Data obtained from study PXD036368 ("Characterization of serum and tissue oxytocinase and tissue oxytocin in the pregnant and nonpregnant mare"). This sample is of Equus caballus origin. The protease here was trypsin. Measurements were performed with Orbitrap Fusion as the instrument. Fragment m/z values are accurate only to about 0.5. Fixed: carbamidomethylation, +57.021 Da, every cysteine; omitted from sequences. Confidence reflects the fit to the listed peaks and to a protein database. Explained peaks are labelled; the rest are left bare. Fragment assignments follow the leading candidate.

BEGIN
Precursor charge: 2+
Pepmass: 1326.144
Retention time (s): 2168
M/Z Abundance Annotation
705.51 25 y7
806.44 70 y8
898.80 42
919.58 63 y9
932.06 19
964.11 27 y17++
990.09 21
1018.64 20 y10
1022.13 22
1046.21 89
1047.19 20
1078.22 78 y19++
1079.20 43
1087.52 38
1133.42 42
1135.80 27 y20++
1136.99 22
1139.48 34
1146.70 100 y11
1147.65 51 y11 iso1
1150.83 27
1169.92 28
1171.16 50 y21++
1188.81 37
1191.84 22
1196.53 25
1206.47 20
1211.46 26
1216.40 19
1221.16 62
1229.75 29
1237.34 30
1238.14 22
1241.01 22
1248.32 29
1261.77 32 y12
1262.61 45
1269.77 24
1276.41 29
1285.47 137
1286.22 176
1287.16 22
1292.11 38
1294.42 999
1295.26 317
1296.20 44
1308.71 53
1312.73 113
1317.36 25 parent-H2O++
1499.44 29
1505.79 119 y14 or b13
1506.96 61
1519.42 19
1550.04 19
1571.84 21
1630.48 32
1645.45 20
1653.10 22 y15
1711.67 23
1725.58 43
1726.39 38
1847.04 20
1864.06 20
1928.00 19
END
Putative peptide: NPVADIDNCM[Oxidation]PFDKVITTTGSAIR, probability 0.85; alternatively anything else, probability 0.15
Modifications: oxidation on M10 | Monoisotopic mass: 2650.2731 Da | Matched intensity: 18% | Source protein: Placenta-expressed transcript 1 protein (PLET1, A0A3Q2HZL6) | Neutral mass: 2650.273 Da | Cleavage: one end was not made by the enzyme | Residues the ladder does not order: N1-V3, I6-D7, N8-C9, M10-F12, T18-R24